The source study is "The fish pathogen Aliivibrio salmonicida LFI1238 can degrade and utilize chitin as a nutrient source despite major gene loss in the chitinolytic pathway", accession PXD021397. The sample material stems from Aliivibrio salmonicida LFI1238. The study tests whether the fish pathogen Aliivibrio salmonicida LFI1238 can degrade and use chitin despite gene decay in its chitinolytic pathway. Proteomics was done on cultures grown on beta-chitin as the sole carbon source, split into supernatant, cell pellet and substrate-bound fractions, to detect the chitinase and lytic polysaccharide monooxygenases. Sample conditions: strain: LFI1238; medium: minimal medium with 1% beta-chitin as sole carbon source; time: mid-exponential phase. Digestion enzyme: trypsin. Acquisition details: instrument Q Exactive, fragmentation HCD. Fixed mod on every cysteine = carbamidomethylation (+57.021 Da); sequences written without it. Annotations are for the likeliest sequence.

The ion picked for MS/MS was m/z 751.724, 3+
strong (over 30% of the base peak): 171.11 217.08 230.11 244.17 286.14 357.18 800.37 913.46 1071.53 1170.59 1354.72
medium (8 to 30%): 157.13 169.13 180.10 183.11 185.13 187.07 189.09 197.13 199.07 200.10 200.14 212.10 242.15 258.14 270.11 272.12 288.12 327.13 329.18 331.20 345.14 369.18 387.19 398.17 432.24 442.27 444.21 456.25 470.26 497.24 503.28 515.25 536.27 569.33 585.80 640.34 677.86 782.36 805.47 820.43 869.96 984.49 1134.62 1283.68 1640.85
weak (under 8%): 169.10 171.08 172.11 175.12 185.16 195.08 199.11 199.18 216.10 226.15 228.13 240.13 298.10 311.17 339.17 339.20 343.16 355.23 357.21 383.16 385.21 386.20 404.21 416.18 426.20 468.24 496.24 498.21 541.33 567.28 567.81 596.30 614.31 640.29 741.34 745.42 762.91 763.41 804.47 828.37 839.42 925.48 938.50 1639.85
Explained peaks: [(244.17, "y2+ +PK"), (331.20, "y3+ +S"), (432.24, "y4+ +T"), (503.28, "y5+ +A"), (640.34, "y6+ +H"), (800.37, "y7+ +C"), (913.46, "y8+ +I"), (984.49, "y9+ +A"), (1071.53, "y10+ +S"), (536.27, "y10++"), (1170.59, "y11+ +V"), (585.80, "y11++"), (1283.68, "y12+ +L"), (1354.72, "y13+ +A"), (677.86, "y13++"), (762.91, "y15++ +GI"), (1639.85, "y16+ +D"), (820.43, "y16++"), (869.96, "y17++ +V"), (171.11, "b2+ +VA"), (286.14, "b3+ +D"), (387.19, "b4+ +T"), (515.25, "b5+ +Q"), (614.31, "b6+ +V"), (226.15, "y2-H2O+"), (782.36, "y7-H2O+"), (925.48, "y18-NH3++"), (369.18, "b4-H2O+"), (497.24, "b5-H2O+"), (498.21, "b5-NH3+"), (596.30, "b6-H2O+"), (258.14, "a3+"), (157.13, "int. IA-CO"), (171.08, "int. TS-H2O"), (185.13, "int. IA"), (187.07, "int. AD"), (189.09, "int. TS"), (199.07, "int. DT-H2O"), (200.14, "int. QV-CO"), (212.10, "int. TQ-H2O"), (217.08, "int. DT"), (228.13, "int. QV"), (230.11, "int. TQ"), (242.15, "int. GIA"), (270.11, "int. ADT-H2O"), (272.12, "int. VDG"), (288.12, "int. ADT"), (298.10, "int. CH"), (311.17, "int. TQV-H2O"), (327.13, "int. DTQ-H2O"), (329.18, "int. TQV"), (343.16, "int. QVD"), (345.14, "int. DTQ"), (355.23, "int. GIAL"), (357.18, "int. DGIA"), (385.21, "int. VDGI"), (416.18, "int. ADTQ"), (444.21, "int. DTQV"), (763.41, "y15++ isotope"), (1640.85, "y16+ isotope")]
Call: VADTQVDGIALVSAICHATSPK
P(correct): 0.99
Calculated monoisotopic mass: 2252.1471 Da | Share of listed intensity explained: 77% | Bonds covered: 18 of 21 | From protein: Thiamine-phosphate synthase (thiE, B6ERB5) | Organism: Aliivibrio salmonicida | Measured neutral mass: 2252.150 Da